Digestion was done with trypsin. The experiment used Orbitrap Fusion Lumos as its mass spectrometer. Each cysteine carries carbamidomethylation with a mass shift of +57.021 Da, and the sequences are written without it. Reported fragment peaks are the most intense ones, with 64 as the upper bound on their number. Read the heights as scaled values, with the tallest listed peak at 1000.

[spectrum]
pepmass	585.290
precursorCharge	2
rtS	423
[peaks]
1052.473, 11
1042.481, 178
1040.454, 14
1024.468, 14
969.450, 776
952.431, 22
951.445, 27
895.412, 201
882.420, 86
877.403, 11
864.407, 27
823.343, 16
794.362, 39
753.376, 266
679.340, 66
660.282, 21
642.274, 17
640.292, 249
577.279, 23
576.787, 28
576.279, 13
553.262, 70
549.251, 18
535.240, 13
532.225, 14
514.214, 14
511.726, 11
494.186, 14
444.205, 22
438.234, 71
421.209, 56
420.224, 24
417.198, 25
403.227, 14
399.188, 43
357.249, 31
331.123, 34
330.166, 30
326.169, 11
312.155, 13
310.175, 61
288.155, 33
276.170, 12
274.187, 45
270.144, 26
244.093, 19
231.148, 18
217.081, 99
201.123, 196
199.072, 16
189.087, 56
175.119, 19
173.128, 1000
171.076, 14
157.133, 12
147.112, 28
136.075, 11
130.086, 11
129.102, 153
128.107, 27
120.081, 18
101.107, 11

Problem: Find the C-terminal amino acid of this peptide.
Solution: Lysine, symbol K.

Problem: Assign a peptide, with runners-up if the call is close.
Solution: SISELSDQYK, probability 99%

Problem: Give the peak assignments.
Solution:
101.107  imm K
129.102  y1-H2O
130.086  y1-NH3
136.075  imm Y
147.112  y1
173.128  a2
189.087  internal SE-CO
199.072  internal SE-H2O
201.123  b2
217.081  internal SE
244.093  internal DQ
270.144  b3-H2O
288.155  b3
310.175  y2
312.155  internal ISE-H2O
330.166  internal ISE
331.123  internal SDQ
399.188  b4-H2O
417.198  b4
420.224  y3-H2O
421.209  y3-NH3
438.234  y3
444.205  internal LSDQ
494.186  internal SDQY
553.262  y4
576.279  prec-H2O^2
640.292  y5
753.376  y6
864.407  y7-H2O
882.420  y7
951.445  y8-H2O
952.431  y8-NH3
969.450  y8